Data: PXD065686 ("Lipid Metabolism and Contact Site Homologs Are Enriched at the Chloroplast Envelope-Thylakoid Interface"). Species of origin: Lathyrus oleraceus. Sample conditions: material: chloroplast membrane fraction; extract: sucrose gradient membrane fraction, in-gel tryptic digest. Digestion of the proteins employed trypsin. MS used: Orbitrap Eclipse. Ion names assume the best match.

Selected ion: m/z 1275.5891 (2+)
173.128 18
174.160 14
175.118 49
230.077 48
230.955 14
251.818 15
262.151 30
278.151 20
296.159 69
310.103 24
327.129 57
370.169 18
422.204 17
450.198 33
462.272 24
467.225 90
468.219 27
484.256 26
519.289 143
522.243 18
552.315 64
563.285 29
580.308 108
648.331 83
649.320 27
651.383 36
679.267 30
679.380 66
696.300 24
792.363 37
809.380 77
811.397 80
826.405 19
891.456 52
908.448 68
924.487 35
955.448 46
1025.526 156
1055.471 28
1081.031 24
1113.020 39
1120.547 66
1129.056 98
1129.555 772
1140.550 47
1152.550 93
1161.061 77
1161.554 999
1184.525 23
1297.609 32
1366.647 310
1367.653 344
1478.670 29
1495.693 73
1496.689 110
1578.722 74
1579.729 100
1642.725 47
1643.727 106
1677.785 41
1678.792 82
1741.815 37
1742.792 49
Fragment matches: 175.118 -> y(1), 262.151 -> y(2), 462.272 -> y(4), 519.289 -> y(5), 648.331 -> y(6), 811.397 -> y(7), 924.487 -> y(8), 1025.526 -> y(9), 1140.550 -> y(10), 1366.647 -> y(12), 1495.693 -> y(13), 1642.725 -> y(14), 1161.061 -> y(21)(2+), 230.077 -> b(2), 327.129 -> b(3), 696.300 -> b(7), 809.380 -> b(8), 908.448 -> b(9), 1055.471 -> b(10), 1184.525 -> b(11), 1478.670 -> y(13)-NH3, 1578.722 -> y(14)-CH4SO, 1129.056 -> y(21)-CH4SO(2+), 1152.550 -> y(21)-NH3(2+), 310.103 -> b(3)-NH3, 679.267 -> b(7)-NH3, 278.151 -> int(PPT-H2O), 296.159 -> int(PPT), 467.225 -> int(PPTGN), 580.308 -> int(PPTGNI), 1367.653 -> y(12) isotope, 1496.689 -> y(13) isotope, 1579.729 -> y(14)-CH4SO isotope
Candidate peptides: {"NDPPTGNIVM[Oxidation]EPEDTLYEGSISR": 0.99}
Modifications: oxidation on M10
Formula: C107H168N28O42S
Bond coverage: 16 of 22
Precursor neutral mass: 2549.164 Da